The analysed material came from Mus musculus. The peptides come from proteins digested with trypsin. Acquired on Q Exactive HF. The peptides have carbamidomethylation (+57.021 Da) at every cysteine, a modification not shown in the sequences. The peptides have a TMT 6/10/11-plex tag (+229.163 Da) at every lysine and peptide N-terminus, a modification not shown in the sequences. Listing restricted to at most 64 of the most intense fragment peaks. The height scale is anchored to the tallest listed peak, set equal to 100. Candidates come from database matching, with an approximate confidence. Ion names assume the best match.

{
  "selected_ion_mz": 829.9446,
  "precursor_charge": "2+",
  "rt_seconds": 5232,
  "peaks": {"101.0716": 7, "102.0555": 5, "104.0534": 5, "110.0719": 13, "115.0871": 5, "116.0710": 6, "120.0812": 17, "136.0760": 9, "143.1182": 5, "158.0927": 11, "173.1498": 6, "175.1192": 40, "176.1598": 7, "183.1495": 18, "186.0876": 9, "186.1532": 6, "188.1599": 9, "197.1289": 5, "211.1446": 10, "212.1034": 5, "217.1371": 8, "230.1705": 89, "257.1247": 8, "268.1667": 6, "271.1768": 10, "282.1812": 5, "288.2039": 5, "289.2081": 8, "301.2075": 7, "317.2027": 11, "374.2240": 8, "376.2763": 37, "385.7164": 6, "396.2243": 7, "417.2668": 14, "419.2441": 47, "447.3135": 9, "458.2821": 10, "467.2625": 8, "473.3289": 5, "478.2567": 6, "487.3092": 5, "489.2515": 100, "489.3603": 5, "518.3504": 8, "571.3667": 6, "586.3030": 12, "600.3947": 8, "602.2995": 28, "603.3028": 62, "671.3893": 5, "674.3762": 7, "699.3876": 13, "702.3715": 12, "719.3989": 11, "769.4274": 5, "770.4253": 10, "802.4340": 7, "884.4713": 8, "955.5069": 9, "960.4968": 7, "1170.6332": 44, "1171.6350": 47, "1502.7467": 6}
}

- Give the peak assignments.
  489.2515: b3+ | 230.1705: cleaved tag | 419.2441: y3+ | 1171.6350: y11+ iso1 | 1170.6332: y11+ | 175.1192: y1+ | 699.3876: b5+ | 586.3030: b4+ | 317.2027: b1+ | 158.0927: y1-NH3+ | 770.4253: b6+ | 271.1768: y2-NH3+ | 955.5069: b8+ | 467.2625: PIANA internal | 884.4713: b7+ | 374.2240: b2+ | 289.2081: a1+ | 257.1247: ANA internal | 396.2243: PIAN internal | 960.4968: y9+ | 671.3893: a5+ | 104.0534: immonium M | 282.1812: PIA internal | 288.2039: y2+

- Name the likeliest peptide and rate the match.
  1. SGDPIANAVADMLR (prob. 99%)

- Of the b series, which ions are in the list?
  b1, b2, b3, b4, b5, b6, b7 and b8.

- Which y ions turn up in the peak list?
  y1, y2, y3, y9 and y11.